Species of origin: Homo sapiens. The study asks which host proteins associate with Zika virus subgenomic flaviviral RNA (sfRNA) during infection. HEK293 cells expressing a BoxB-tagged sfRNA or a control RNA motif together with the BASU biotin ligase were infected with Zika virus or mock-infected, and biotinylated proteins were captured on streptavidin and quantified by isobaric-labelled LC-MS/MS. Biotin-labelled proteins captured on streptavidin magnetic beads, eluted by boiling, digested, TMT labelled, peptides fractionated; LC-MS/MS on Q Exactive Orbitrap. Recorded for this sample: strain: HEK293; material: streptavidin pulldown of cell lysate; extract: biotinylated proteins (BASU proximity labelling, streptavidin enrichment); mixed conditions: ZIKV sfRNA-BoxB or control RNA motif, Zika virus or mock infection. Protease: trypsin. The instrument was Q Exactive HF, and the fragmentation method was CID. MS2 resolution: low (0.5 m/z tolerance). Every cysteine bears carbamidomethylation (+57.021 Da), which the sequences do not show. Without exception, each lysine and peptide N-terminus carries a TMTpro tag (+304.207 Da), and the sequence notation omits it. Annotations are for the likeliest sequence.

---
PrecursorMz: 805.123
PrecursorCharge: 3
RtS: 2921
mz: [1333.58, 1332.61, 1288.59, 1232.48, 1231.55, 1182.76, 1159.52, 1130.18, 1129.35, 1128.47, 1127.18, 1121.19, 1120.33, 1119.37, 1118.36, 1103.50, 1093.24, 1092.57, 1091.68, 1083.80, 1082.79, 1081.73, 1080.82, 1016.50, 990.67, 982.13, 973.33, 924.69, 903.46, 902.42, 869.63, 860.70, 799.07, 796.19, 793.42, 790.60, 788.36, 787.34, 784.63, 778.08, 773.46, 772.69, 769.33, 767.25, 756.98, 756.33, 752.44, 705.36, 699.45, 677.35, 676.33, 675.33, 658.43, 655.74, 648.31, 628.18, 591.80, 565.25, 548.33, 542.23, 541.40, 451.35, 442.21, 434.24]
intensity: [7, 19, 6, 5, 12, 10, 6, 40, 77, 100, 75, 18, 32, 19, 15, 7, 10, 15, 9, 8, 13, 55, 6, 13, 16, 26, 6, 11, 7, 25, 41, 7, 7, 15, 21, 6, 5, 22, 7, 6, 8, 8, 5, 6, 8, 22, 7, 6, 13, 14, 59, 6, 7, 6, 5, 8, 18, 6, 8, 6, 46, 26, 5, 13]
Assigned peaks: 451.35: y1; 1081.73: y4; 541.40: y4++; 1182.76: y5; 591.80: y5++; 699.45: y7++; 869.63: y10++; 990.67: y12++; 434.24: b1; 548.33: b2; 676.33: b3; 902.42: b5; 1016.50: b6; 1103.50: b7; 1231.55: b8; 1332.61: b9; 982.13: b12++; 924.69: y11-H2O++; 648.31: a3; 756.33: b4-NH3 or y8++; 677.35: b3 iso1; 903.46: b5 iso1; 1082.79: y4 iso1; 1232.48: b8 iso1; 1333.58: b9 iso1
Ranked matches:
1) ENQPENSQTPTKK - very high, 99%
Bonds covered: 9 of 12 | Source protein: Cell division cycle protein 20 homolog (CDC20, Q12834) | Residues: 98-110 | Species: Homo sapiens | Neutral mass: 2412.347 Da | Residues whose order the peaks leave open: P4-E5, P10-K12